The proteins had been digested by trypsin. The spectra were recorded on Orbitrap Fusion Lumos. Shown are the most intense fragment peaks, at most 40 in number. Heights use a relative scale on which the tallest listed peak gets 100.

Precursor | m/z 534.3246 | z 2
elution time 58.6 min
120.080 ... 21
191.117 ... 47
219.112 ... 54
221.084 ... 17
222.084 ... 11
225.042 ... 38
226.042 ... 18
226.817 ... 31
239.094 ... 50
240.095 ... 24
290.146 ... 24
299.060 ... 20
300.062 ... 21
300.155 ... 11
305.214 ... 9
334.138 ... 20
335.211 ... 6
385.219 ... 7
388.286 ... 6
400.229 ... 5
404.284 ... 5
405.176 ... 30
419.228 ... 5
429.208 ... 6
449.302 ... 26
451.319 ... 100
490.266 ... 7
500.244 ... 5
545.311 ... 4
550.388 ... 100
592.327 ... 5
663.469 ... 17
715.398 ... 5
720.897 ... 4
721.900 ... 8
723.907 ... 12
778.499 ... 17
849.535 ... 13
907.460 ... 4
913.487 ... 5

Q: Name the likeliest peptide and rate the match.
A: AFADIVK[+304.2071]
ID confidence: firm

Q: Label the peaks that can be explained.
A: 120.080 [Imm-F]; 191.117 [a2+]; 219.112 [b2+]; 290.146 [b3+]; 300.155 [internal ADI]; 305.214 [intact tag]; 334.138 [internal FAD]; 405.176 [b4+]; 451.319 [y1+]; 500.244 [b5-H2O+]; 550.388 [y2+]; 663.469 [y3+]; 778.499 [y4+]; 849.535 [y5+]

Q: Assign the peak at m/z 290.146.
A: Peak m/z 290.146 -> b3+: the first 3 residues (AFA), charge 1+.